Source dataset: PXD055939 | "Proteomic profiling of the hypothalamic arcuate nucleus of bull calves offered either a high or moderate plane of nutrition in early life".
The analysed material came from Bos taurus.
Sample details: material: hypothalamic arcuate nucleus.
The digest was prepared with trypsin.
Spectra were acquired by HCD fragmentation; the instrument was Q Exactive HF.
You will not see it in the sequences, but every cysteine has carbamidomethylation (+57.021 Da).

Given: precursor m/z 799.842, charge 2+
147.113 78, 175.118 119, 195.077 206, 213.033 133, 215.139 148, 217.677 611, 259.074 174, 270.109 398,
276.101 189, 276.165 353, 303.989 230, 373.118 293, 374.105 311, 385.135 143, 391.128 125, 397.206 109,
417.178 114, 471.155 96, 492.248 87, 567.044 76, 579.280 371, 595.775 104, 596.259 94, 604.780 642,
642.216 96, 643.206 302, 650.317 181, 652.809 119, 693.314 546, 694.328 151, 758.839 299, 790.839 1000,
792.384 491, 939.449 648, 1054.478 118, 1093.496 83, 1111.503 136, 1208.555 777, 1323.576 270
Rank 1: QM[Oxidation]DPGDFVNSSETR
Estimated probability: 99%
Modified residues: oxidation on M2
Monoisotopic mass: 1597.6679 Da
Intensity explained: 78%
Cleavages seen: 11 of 13
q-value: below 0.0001
Source protein: CLIP-associating protein 1 (CLASP2, A0AAA9SFG5)
Location: 1021-1034
Organism: Bos taurus
Precursor neutral mass: 1597.669 Da
Peak annotations: y1+ = 175.118, b2-NH3+ = 259.074, int(DPG) = 270.109, b2+ = 276.101, y2+ = 276.165, b3-H2O+ = 373.118, b3-NH3+ = 374.105, int(DPGD) = 385.135, b3+ = 391.128, int(PGDF) = 417.178, b4-NH3+ = 471.155, y4+ = 492.248, y5+ = 579.280, y11-H2O++ = 595.775, y11-NH3++ = 596.259, y11++ = 604.780, b6-H2O+ = 642.216, b6-NH3+ = 643.206, y6+ = 693.314, p-H2O++ = 790.839, y7+ = 792.384, y8+ = 939.449, y9+ = 1054.478, y10-H2O+ = 1093.496, y10+ = 1111.503, y11+ = 1208.555, y12+ = 1323.576